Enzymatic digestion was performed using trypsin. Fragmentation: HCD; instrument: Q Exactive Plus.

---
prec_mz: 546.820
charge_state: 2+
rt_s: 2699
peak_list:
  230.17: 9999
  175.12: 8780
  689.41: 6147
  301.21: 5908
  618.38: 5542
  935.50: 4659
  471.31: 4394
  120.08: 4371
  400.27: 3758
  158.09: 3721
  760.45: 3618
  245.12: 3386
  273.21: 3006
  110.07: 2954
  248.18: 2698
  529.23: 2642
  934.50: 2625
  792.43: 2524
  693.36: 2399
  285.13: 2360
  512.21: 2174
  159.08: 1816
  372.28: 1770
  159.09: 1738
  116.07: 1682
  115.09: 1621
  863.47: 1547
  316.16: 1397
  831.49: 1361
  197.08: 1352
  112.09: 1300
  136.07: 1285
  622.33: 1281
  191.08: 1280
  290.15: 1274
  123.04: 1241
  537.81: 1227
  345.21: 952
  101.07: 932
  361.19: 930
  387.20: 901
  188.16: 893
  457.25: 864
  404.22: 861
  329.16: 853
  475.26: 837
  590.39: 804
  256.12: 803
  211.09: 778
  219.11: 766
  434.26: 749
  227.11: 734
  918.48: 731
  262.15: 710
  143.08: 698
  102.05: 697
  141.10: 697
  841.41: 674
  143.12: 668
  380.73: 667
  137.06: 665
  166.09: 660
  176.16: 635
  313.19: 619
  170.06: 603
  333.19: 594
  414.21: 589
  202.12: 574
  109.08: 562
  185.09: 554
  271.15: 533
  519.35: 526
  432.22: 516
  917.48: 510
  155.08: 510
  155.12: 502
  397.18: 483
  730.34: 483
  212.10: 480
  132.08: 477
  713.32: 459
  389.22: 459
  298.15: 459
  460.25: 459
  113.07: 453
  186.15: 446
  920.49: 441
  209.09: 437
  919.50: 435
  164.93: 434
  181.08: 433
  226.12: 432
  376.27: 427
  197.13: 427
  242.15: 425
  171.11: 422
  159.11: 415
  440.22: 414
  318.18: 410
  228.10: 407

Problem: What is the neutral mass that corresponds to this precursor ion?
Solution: Applying (m/z − 1.00728) × 2 yields 1091.625 Da.

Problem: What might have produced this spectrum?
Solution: [+229.1629]-AVAFAAASR (99%)

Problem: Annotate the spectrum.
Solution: 112.09: R-NH3 immonium, 115.09: internal AA-CO, 120.08: F immonium, 143.08: internal AA, 143.12: internal VA-CO, 158.09: y(1)-NH3, 159.08: internal AS, 171.11: internal VA, 175.12: y(1), 219.11: internal AF, 230.17: intact tag, 245.12: y(2)-NH3, 262.15: y(2), 273.21: a(1), 290.15: internal AFA, 301.21: b(1), 316.16: y(3)-NH3, 318.18: internal VAF, 333.19: y(3), 361.19: internal AFAA, 372.28: a(2), 387.20: y(4)-NH3, 389.22: internal VAFA, 400.27: b(2), 404.22: y(4), 457.25: y(5)-H2O, 471.31: b(3), 475.26: y(5), 537.81: parent-H2O++, 590.39: a(4), 618.38: b(4), 622.33: y(6), 689.41: b(5), 693.36: y(7), 760.45: b(6), 792.43: y(8), 831.49: b(7)

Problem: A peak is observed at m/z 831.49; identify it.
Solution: m/z 831.49: b(7), the first 7 residues (AVAFAAA), charge 1+.